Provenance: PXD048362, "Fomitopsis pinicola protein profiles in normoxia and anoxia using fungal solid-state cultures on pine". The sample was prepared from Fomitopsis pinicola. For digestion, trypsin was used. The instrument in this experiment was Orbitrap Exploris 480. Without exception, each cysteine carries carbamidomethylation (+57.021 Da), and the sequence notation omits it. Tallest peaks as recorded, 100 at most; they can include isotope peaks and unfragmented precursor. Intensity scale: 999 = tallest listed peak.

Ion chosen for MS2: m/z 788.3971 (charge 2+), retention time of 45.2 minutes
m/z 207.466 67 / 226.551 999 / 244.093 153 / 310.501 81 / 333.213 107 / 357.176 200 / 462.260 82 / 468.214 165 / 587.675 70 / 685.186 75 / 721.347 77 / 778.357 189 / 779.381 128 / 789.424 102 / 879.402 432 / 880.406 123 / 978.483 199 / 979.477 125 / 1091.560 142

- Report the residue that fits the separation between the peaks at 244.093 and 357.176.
  Here the gap is 113.083, a match for leucine or isoleucine (L/I) with its residue mass of 113.084.

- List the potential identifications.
  1. QDLQLVTGSGDESVK (near certain, 99%)

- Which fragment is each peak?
  - 333.213: y(3)
- 462.260: y(4)
- 721.347: y(7)
- 778.357: y(8)
- 879.402: y(9)
- 978.483: y(10)
- 1091.560: y(11)
- 244.093: b(2)
- 357.176: b(3)
- 468.214: b(4)-NH3
- 779.381: precursor-H2O(2+)
- 880.406: y(9)+i

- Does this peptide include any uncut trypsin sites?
  It has none.

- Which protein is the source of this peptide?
  Peptidase M20 dimerisation domain-containing protein (FOMPIDRAFT_1165018, S8E1F0, Fomitopsis schrenkii), residues 294 to 308.